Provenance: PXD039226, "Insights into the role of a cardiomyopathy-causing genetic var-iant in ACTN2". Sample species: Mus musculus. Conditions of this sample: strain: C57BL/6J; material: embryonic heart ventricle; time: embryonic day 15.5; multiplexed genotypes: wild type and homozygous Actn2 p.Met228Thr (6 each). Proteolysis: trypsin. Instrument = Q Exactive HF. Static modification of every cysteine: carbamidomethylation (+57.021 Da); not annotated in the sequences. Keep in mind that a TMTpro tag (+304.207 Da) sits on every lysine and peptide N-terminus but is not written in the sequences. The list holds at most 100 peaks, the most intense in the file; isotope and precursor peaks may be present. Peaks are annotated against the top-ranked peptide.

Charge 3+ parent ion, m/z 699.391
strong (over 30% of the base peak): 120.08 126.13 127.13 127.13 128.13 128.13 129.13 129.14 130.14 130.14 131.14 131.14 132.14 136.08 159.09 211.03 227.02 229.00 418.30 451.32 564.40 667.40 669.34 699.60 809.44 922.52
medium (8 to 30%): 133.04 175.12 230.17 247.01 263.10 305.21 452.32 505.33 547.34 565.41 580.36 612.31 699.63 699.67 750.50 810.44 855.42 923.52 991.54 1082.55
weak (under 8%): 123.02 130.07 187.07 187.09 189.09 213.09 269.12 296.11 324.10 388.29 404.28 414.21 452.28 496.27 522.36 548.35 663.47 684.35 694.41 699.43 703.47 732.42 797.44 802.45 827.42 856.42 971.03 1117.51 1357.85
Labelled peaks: y1 = 451.32; y2 = 564.40; y3 = 663.47; y4 = 750.50; b1 = 418.30; b2 = 547.34; b3 = 694.41; b4 = 809.44; b5 = 922.52; b6 = 1082.55; int TS = 189.09; int FD = 263.10; int CY-CO = 296.11; int CY = 324.10; F immonium = 120.08; C(cam) immonium = 133.04; Y immonium = 136.08; intact tag = 305.21; reporter ion = 126.13; reporter ion = 127.13; reporter ion = 127.13; reporter ion = 128.13; reporter ion = 128.13; reporter ion = 129.13; reporter ion = 129.14; reporter ion = 130.14; reporter ion = 130.14; reporter ion = 131.14; reporter ion = 131.14; reporter ion = 132.14; y1 isotope = 452.32; b2 isotope = 548.35; y2 isotope = 565.41; b4 isotope = 810.44; b5 isotope = 923.52
First choice: IEFDICYTSVLK
How sure: near certain, 99%
Alternatives: none in contention
Modifications: only the fixed ones; Monoisotopic mass: 2095.1521 Da; Backbone bonds with an ion: 10 of 11; Source protein: Phosphoglycerate mutase 2 (Pgam2, O70250); Position in protein: 50-61; Species: Mus musculus; Precursor neutral mass: 2095.151 Da; Residues the ladder does not order: Y7-T8